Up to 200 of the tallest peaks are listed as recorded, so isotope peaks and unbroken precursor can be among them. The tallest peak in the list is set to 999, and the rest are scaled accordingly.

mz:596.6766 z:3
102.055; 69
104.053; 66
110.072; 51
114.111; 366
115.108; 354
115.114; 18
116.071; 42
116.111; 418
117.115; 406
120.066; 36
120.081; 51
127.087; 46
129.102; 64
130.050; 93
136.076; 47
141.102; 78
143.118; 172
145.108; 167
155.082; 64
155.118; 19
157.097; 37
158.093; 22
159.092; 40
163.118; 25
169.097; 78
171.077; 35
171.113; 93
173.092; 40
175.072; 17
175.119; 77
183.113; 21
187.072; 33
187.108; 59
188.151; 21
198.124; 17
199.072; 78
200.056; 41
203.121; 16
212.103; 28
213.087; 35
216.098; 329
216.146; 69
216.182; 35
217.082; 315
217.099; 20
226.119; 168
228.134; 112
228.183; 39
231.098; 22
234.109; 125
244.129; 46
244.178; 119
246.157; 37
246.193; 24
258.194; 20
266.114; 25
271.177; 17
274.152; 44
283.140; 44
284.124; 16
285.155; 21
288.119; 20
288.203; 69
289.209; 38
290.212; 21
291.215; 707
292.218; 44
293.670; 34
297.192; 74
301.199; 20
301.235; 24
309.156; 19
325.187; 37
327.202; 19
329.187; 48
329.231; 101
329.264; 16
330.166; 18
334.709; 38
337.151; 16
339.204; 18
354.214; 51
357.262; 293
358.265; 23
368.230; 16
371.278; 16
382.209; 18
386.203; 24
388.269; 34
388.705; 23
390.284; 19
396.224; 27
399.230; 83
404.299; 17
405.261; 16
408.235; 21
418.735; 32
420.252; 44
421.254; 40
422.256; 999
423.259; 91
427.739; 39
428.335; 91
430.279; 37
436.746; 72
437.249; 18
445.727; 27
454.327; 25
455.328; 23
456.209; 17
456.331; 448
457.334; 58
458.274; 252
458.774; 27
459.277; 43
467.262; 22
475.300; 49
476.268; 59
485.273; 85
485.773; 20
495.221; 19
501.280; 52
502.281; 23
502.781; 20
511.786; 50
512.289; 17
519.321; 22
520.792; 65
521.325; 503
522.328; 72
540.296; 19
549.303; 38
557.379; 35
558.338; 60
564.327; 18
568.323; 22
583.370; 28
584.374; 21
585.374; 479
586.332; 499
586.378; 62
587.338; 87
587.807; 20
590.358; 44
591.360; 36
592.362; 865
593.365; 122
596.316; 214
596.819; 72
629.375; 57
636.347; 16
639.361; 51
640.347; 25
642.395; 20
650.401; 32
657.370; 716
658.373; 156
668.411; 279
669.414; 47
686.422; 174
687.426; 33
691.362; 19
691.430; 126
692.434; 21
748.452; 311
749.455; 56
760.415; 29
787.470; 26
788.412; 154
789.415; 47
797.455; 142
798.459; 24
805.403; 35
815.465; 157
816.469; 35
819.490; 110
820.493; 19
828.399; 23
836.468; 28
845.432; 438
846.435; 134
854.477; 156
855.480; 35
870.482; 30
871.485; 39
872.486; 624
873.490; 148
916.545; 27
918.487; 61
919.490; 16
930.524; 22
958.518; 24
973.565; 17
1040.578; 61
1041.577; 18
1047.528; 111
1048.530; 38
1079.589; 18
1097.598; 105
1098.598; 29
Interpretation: (itraq4)-VLVETEGPAGVAVMK(itraq4)
Certainty: 99%
Also possible: none
Share of listed intensity explained: 59%; Cleavages seen: 14 of 14; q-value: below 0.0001; From protein: Enoyl-CoA delta isomerase 1, mitochondrial (Eci1, P42125); Residues: 34-48; Residues the ladder does not order: none
Assigned peaks: 291.215 y_1 +K(itraq4), 422.256 y_2 +M, 521.325 y_3 +V, 592.362 y_4 +A, 691.430 y_5 +V, 748.452 y_6 +G, 819.490 y_7 +A, 916.545 y_8 +P, 973.565 y_9 +G, 244.178 b_1 +(itraq4)-V, 357.262 b_2 +L, 456.331 b_3 +V, 585.374 b_4 +E, 686.422 b_5 +T, 815.465 b_6 +E, 872.486 b_7 +G, 1040.578 b_9 +PA, 1097.598 b_10 +G, 203.121 y_2-17^2, 668.411 b_5-18, 797.455 b_6-18, 854.477 b_7-18, 1079.589 b_10-18, 216.182 a_1, 329.264 a_2, 428.335 a_3, 557.379 a_4, 787.470 a_6, 127.087 internal GP-28, 129.102 internal GV-28, 141.102 internal PA-28, 143.118 internal VA-28, 155.082 internal GP, 157.097 internal GV, 169.097 internal PA, 171.113 internal VA, 187.072 internal EG, 213.087 internal ET-18, 226.119 internal GPA, 228.134 internal AGV, 231.098 internal ET, 266.114 internal EGP-18, 283.140 internal GPAG, 284.124 internal EGP, 288.119 internal TEG, 325.187 internal PAGV, 327.202 internal GVAV, 330.166 internal VET, 396.224 internal PAGVA, 102.055 Imm-E, 104.053 Imm-M, 145.108 cleaved tag, 114.111 tag reporter, 115.108 tag reporter, 115.114 tag reporter, 116.111 tag reporter, 117.115 tag reporter, 292.218 y_1 M+1, 358.265 b_2 M+1, 423.259 y_2 M+1, 457.334 b_3 M+1, 522.328 y_3 M+1, 586.378 b_4 M+1, 593.365 y_4 M+1, 669.414 b_5-18 M+1, 687.426 b_5 M+1, 692.434 y_5 M+1, 749.455 y_6 M+1, 798.459 b_6-18 M+1, 816.469 b_6 M+1, 820.493 y_7 M+1, 855.480 b_7-18 M+1, 873.490 b_7 M+1, 1041.577 b_9 M+1, 1098.598 b_10 M+1

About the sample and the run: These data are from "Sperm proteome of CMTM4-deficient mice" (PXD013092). The sample was obtained from Mus musculus. Sample conditions: material: sperm; itraq mix: Cmtm4 knockout and wild type. Digest: trypsin. Measurements were performed with Q Exactive as the instrument.